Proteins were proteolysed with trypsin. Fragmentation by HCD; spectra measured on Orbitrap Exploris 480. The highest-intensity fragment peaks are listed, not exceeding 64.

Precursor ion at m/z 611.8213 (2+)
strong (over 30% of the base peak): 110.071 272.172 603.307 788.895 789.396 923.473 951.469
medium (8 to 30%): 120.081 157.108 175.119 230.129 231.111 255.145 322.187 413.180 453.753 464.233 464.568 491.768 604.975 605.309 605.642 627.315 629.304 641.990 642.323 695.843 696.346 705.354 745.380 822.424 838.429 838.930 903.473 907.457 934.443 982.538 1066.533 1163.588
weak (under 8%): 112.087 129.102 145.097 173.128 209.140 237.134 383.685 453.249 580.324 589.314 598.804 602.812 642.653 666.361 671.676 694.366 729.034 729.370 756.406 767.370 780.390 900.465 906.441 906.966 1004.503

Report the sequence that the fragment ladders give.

The neutral mass of the precursor (m/z 611.8213, 2+) is 1221.628 Da.

The y series goes from the C-terminus, and its starting value is water plus a proton (19.018):
y1 175.119: +156.101 = R
y2 272.172: +97.053 = P
y ion 756.406: +484.234 = unidentified residues
y ion 903.473: +147.067 = F
y ion 1066.533: +163.060 = Y
Taking the last y ion from MH+ leaves 156.10 = R

b series, N-terminal end first, starting from the mass of a proton (1.007):
b ion 580.324: +579.317 = unidentified residues
b ion 694.366: +114.042 = N
b ion 822.424: +128.058 = Q
b ion 951.469: +129.045 = E
End of the b ladder to MH+ - H2O: 253.16 = maybe P + R; order not shown

Joining the ladders at b 580.324 and y 756.406: 113.09 = L/I

Match: RYFLNQEPR, calculated mass 1221.625 Da. The ladders do not distinguish L from I.

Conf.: near certain, 99%
Fragment ions: imm R-NH3 = 112.087; imm F = 120.081; y1-H2O = 157.108; y1 = 175.119; y2-NH3 = 255.145; y2 = 272.172; b4 = 580.324; precursor-H2O(2+) = 602.812; precursor-NH3(2+) = 603.307; b5 = 694.366; y6 = 756.406; b6 = 822.424; y7 = 903.473; a7 = 923.473; b7-NH3 = 934.443; b7 = 951.469; y8 = 1066.533